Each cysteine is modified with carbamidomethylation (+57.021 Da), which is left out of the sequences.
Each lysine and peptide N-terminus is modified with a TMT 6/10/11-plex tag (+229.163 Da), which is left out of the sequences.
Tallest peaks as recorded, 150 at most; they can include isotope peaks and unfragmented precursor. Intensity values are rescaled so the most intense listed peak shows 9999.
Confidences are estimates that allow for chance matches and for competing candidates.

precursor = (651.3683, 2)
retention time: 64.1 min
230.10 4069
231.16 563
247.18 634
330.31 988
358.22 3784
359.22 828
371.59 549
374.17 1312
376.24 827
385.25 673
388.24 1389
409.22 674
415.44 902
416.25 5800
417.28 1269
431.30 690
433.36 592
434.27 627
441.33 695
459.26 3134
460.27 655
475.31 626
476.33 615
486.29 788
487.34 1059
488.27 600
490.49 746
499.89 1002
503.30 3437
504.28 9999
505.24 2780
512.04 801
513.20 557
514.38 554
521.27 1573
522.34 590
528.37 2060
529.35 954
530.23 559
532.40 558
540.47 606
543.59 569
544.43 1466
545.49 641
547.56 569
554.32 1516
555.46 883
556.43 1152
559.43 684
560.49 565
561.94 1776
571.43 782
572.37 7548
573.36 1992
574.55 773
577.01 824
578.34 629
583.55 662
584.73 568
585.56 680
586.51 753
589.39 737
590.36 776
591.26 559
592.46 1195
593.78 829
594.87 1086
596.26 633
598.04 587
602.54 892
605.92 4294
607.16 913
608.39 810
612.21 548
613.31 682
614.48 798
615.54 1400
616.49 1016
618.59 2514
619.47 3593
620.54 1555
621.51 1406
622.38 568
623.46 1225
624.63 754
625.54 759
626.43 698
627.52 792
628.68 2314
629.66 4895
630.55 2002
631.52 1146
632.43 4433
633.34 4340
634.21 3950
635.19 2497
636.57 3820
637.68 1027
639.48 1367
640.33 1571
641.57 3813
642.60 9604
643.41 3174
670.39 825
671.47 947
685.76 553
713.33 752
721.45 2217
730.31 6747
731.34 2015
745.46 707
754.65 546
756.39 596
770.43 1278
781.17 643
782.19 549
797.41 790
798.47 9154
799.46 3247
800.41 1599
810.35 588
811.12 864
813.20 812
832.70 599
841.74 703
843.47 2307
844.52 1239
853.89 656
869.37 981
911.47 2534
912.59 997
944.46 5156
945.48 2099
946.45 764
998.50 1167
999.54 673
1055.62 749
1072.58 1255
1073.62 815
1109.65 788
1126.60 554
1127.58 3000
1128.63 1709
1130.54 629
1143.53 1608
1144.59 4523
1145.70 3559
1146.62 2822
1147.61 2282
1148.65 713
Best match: QTLPELSER
Confidence in the match: 0.99
Not ruled out: -
Modified residues: only the fixed ones
Theoretical neutral mass: 1300.7190 Da
Precursor error: +2.4 ppm
Intensity explained: 39%
Observed mass: 1300.722 Da
Interpreted peaks: 504.28 [y4]; 633.34 [y5 +E]; 730.31 [y6 +P]; 843.47 [y7 +L]; 944.46 [y8 +T]; 358.22 [b1 +Q]; 459.26 [b2 +T]; 572.37 [b3 +L]; 798.47 [b5 +PE]; 911.47 [b6 +L]; 998.50 [b7 +S]; 1127.58 [b8 +E]; 374.17 [y3-NH3]; 486.29 [y4-H2O]; 713.33 [y6-NH3]; 441.33 [b2-H2O]; 554.32 [b3-H2O]; 1109.65 [b8-H2O]; 330.31 [a1]; 431.30 [a2]; 544.43 [a3]; 642.60 [parent-H2O(2+)]; 359.22 [b1 isotope]; 460.27 [b2 isotope]; 505.24 [y4 isotope]; 573.36 [b3 isotope]; 731.34 [y6 isotope]; 799.46 [b5 isotope]; 844.52 [y7 isotope]; 912.59 [b6 isotope]; 945.48 [y8 isotope]; 999.54 [b7 isotope]; 1128.63 [b8 isotope]

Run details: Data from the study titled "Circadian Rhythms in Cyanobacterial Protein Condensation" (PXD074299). Sample origin: Synechococcus elongatus PCC 7942 = FACHB-805. Pellet and supernatant proteins chloroform-methanol extracted, trypsin digested, TMT labelled and fractionated; nano C18 Reprosil column, 180 min ACN gradient, Orbitrap Fusion Lumos DDA top20 HCD. Sample details: strain: PCC 7942; time: dawn; extract: insoluble pellet fraction. For digestion, trypsin was used. Mass spectrometer: Orbitrap Fusion Lumos. Fragmentation method: CID. MS2 resolution: low (0.5 m/z tolerance).